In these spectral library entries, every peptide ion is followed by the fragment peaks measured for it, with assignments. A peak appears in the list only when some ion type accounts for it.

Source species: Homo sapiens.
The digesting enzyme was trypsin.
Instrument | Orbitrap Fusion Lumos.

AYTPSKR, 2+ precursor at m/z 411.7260
136.08 765 <immonium Y>
175.12 260 <y1>
207.11 739 <a2>
235.11 95 <b2>
294.68 81 <y5²⁺>
303.21 617 <y2>
376.21 179 <y6²⁺>
449.20 63 <internal-YTPS>
588.35 1000 <y5>
751.41 136 <y6>
Chance of being right: 85%

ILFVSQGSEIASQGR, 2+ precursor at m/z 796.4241
158.09 16 <y1-NH3>
175.12 58 <y1>
187.11 27 <internal-VS>
199.18 365 <a2>
216.10 47 <internal-SQ>
219.15 195 <internal-FV-CO>
227.18 599 <b2>
232.14 63 <y2>
233.16 45 <internal-LF-CO>
247.14 76 <internal-FV>
261.16 78 <internal-LF>
273.12 20 <internal-SQG>
315.17 14 <internal-VSQ>
316.17 25 <internal-FVS-H2O>
334.18 44 <internal-FVS>
360.20 27 <y3>
374.24 281 <b3>
445.32 34 <a4>
447.23 129 <y4>
473.31 26 <b4>
501.24 20 <y5-NH3>
518.27 197 <y5>
631.35 139 <y6>
760.39 91 <y7>
847.43 140 <y8>
886.44 20 <y9-H2O>
904.45 553 <y9>
1014.50 32 <y10-H2O>
1015.48 111 <y10-NH3>
1032.51 245 <y10>
1101.52 66 <y11-H2O>
1102.52 74 <y11-NH3>
1119.54 1000 <y11>
1200.60 23 <y12-H2O>
1201.58 33 <y12-NH3>
1218.61 292 <y12>
1348.66 20 <y13-NH3>
1365.67 225 <y13>
1478.75 19 <y14>
Chance of being right: 99%

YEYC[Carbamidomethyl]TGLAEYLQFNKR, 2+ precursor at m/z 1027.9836
175.12 423 <y1>
265.12 399 <a2>
293.11 633 <b2>
324.10 220 <internal-YC[Carbamidomethyl]>
456.18 344 <b3>
692.38 280 <y5>
805.47 234 <y6>
968.54 661 <y7>
1097.58 680 <y8>
1168.61 1000 <y9>
1281.71 320 <y10>
1338.72 950 <y11>
1439.77 782 <y12>
1599.82 352 <y13>
Chance of being right: 99%

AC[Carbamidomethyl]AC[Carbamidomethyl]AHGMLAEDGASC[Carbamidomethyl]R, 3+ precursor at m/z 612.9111
173.09 53 <internal-AE-CO>
175.12 130 <y1>
201.09 83 <internal-AE>
204.08 203 <a2>
232.07 361 <b2>
303.11 96 <b3>
318.12 82 <y2-NH3>
335.15 59 <y2>
405.15 59 <y3-NH3>
422.18 345 <y3>
430.15 83 <b8²⁺>
440.17 76 <internal-AC[Carbamidomethyl]AH>
493.22 194 <y4>
550.24 1000 <y5>
652.28 108 <y12²⁺>
665.27 951 <y6>
728.26 180 <b7>
776.30 154 <y7-H2O>
794.31 721 <y7>
803.33 463 <y15²⁺>
847.34 64 <y8-H2O>
859.30 345 <b8>
865.35 534 <y8>
972.38 238 <b9>
978.43 228 <y9>
1043.42 198 <b10>
1109.47 149 <y10>
1166.49 402 <y11>
1303.55 96 <y12>
Chance of being right: 99%